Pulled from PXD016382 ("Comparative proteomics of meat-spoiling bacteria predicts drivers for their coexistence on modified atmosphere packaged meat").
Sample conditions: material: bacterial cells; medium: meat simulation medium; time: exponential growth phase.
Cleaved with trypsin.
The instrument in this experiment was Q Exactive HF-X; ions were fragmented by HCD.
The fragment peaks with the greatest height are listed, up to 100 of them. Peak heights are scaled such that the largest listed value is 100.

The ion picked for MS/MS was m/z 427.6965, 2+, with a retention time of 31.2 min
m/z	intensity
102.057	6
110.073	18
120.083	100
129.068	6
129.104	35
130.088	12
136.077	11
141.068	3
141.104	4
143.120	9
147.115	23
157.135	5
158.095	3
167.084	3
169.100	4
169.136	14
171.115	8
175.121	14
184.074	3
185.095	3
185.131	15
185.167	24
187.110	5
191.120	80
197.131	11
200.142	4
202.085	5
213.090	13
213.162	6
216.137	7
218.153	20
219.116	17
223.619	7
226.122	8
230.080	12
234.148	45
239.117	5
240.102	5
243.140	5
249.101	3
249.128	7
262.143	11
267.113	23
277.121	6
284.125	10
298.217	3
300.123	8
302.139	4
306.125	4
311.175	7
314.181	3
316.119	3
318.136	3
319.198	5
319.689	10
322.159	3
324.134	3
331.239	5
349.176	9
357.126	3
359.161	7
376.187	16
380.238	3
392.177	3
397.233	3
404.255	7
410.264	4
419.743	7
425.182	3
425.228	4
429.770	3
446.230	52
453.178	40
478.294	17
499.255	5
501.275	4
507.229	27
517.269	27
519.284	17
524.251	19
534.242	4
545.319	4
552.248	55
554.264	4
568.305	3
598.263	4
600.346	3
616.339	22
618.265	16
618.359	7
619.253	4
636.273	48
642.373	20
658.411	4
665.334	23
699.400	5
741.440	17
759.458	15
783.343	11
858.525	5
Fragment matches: 102.057 is immonium E; 120.083 is immonium F; 129.104 is y1-H2O; 130.088 is y1-NH3; 147.115 is y1; 191.120 is a2; 219.116 is b2; 262.143 is y2; 359.161 is y3-NH3; 376.187 is y3; 392.177 is y6²⁺; 507.229 is y4; 618.265 is y5-H2O; 619.253 is y5-NH3; 636.273 is y5; 783.343 is y6
Possible peptides:
1. AFEMNDK [0.99]
PTMs: none
Formula: C36H55N9O13S
Calculated monoisotopic mass: 853.3640 Da
Explained intensity: 33%
Bonds covered: 6 of 6
Neutral mass: 853.378 Da
Stretches of unproven order: none
Looks chimeric with: HEGEVIVAPDSK [z=3] - 234.148 is y2; 267.113 is b2; 324.134 is b3; 349.176 is y3; 446.230 is y4; 453.178 is b4; 517.269 is y5; 552.248 is b5; 616.339 is y6; 665.334 is b6